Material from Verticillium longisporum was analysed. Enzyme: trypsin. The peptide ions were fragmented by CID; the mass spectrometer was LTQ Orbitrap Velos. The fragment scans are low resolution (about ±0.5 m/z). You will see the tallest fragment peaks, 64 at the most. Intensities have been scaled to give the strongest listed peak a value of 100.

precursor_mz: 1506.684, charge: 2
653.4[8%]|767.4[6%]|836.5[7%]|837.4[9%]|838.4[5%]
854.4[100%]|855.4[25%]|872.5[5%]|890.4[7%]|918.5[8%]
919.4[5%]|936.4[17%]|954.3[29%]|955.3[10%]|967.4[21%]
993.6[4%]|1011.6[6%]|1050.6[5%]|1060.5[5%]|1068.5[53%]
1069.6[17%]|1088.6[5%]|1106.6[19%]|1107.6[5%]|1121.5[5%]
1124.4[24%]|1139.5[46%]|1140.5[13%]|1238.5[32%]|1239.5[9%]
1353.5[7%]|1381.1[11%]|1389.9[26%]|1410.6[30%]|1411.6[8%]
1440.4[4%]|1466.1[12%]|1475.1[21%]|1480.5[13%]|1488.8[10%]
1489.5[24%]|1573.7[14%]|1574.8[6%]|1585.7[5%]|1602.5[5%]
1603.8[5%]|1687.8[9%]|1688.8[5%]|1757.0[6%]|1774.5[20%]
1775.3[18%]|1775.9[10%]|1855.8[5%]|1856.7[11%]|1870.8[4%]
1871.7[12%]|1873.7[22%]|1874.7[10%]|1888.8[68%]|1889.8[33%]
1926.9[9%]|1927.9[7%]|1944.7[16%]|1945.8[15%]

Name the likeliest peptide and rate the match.
AYGM[+15.9949]TSDLVGINSNYGDVATISNSC[+57.0215]GTTK, probability 0.99

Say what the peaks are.
653.4,y6
767.4,y7
837.4,b8-H2O or y8-NH3
854.4,y8
936.4,b9-H2O
954.3,b9
955.3,b9 M+1
967.4,y9
1011.6,b10
1068.5,y10
1069.6,y10 M+1
1106.6,b11-H2O
1107.6,b11-H2O M+1
1121.5,y11-H2O
1124.4,b11
1139.5,y11
1140.5,y11 M+1
1238.5,y12 or b12
1353.5,y13
1389.9,y27++
1410.6,y14
1573.7,y15
1574.8,y15 M+1
1585.7,b15-NH3
1602.5,b15
1687.8,y16
1688.8,y16 M+1
1774.5,b17 or y17
1855.8,b18-H2O
1856.7,b18-NH3
1870.8,y18-H2O
1871.7,y18-NH3
1873.7,b18
1874.7,b18 M+1
1888.8,y18
1889.8,y18 M+1
1926.9,b19-H2O
1944.7,b19
1945.8,b19 M+1

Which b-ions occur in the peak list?
b9, b10, b11, b15, b18 and b19.

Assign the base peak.
Peak m/z 854.4 -> y8: the last 8 residues (SNSCGTTK), charge 1+.

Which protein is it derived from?
Pectate lyase (BN1708_003736, A0A0G4LQQ2), residues 177 to 205.